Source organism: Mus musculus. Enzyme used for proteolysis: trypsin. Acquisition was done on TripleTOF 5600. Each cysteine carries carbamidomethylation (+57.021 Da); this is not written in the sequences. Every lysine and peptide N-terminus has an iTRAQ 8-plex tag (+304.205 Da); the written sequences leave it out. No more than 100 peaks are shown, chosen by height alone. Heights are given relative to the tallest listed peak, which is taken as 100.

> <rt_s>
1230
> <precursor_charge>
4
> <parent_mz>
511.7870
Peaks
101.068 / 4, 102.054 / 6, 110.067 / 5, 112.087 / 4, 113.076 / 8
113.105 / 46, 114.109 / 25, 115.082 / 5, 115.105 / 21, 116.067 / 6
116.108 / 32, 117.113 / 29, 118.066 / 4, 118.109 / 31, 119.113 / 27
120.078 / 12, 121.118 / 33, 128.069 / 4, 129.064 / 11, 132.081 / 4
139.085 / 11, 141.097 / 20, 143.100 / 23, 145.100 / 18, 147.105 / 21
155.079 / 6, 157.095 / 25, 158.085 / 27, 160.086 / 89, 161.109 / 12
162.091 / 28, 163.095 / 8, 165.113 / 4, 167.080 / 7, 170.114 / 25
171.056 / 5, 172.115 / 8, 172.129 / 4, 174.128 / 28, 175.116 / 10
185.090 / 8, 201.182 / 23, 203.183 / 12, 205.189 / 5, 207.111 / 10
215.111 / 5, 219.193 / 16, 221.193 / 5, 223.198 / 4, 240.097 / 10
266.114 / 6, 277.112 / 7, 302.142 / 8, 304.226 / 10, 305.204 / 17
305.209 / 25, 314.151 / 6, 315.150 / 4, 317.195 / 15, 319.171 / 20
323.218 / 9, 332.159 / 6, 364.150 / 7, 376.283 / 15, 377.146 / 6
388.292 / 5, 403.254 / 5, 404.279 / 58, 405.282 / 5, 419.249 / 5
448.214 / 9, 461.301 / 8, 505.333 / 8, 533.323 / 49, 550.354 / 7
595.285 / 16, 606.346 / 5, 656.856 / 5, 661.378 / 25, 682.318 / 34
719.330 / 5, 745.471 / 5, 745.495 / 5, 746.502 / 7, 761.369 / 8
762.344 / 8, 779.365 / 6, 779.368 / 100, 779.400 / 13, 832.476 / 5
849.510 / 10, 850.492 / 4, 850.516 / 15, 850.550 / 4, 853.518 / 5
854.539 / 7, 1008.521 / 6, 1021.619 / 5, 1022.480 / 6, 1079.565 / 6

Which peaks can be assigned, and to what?
175.116 [y1+]; 319.171 [y3+]; 448.214 [y4+]; 595.285 [y5+]; 682.318 [y6+]; 779.368 [y7+]; 606.346 [y8++]; 656.856 [y9++]; 404.279 [b1+]; 533.323 [b2+]; 661.378 [b3+]; 215.111 [y2-NH3+]; 302.142 [y3-NH3+]; 761.369 [y7-H2O+]; 762.344 [y7-NH3+]; 376.283 [a1+]; 505.333 [a2+]; 314.151 [internal PSF-H2O]; 332.159 [internal PSF]; 364.150 [internal SFE]; 102.054 [immonium E]; 112.087 [immonium R-NH3]; 305.209 [whole tag]; 113.105 [tag reporter]; 114.109 [tag reporter]; 115.105 [tag reporter]; 116.108 [tag reporter]; 117.113 [tag reporter]; 118.109 [tag reporter]; 119.113 [tag reporter]; 121.118 [tag reporter]; 405.282 [b1+ iso1]

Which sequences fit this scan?
  VEQATKPSFESGR (prob. 99%)

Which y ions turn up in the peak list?
y1, y3, y4, y5, y6, y7, y8 and y9.